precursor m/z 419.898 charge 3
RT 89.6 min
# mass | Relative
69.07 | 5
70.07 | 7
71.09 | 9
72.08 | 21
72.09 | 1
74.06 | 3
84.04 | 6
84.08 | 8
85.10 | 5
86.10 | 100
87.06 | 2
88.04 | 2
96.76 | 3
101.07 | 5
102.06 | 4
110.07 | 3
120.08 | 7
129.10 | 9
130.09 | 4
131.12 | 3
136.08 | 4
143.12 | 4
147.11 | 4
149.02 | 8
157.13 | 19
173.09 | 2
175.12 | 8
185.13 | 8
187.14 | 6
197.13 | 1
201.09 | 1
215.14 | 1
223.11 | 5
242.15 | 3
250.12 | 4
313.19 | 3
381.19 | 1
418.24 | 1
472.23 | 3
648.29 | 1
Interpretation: IAIQAIDDKDR, probability 0.99
Calculated monoisotopic mass: 1256.6725 Da
Matched intensity: 57%
Backbone bonds with an ion: 4 of 10
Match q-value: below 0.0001
Protein match: Peptidase M20 domain-containing protein 2 (TRIADDRAFT_18544, B3RLE4)
Residues: 9-19
Observed mass: 1256.672 Da
Order not fixed by the main ion series: I1-A2, I3-I6, K9-D10
Fragment ions: {"84.04": "imm Q-NH3", "84.08": "imm K-NH3", "86.10": "imm L/I", "88.04": "imm D", "101.07": "imm Q", "157.13": "a2+", "175.12": "y1+", "185.13": "b2+", "242.15": "internal IQ", "313.19": "internal AIQ", "418.24": "y3+", "472.23": "y8-NH3++", "648.29": "y5+"}

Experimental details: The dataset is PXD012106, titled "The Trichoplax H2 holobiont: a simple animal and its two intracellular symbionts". The specimen is from Trichoplax sp. H2. Sample conditions: material: whole animals. Cleaved with trypsin. MS instrument: Q Exactive | fragmentation: HCD.